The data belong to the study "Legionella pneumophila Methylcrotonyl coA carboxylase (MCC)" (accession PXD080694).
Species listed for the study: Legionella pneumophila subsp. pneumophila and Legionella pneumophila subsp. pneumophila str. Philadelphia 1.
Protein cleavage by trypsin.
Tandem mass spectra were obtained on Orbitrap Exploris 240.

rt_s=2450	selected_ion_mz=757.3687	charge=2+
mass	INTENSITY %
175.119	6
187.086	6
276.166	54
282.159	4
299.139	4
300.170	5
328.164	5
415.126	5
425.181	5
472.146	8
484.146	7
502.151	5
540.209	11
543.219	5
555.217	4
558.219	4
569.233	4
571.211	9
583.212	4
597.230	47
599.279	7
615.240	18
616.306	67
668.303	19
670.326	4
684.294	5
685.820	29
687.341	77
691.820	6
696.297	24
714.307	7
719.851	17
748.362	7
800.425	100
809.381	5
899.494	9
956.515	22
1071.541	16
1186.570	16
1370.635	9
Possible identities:
1) [+27.9949]-LWDDGVIAPQDTR [leaning]
Matched peaks: y1 (175.119); y2 (276.166); y5 (616.306); y6 (687.341); y7 (800.425); y8 (899.494); y9 (956.515); y10 (1071.541); y11 (1186.570); b2 (328.164); b4 (558.219); b5 (615.240); b6 (714.307); y5-NH3 (599.279); b3-H2O (425.181); b4-H2O (540.209); b5-H2O (597.230); b6-H2O (696.297); b7-H2O (809.381); a2 (300.170); precursor-H2O 2+ (748.362)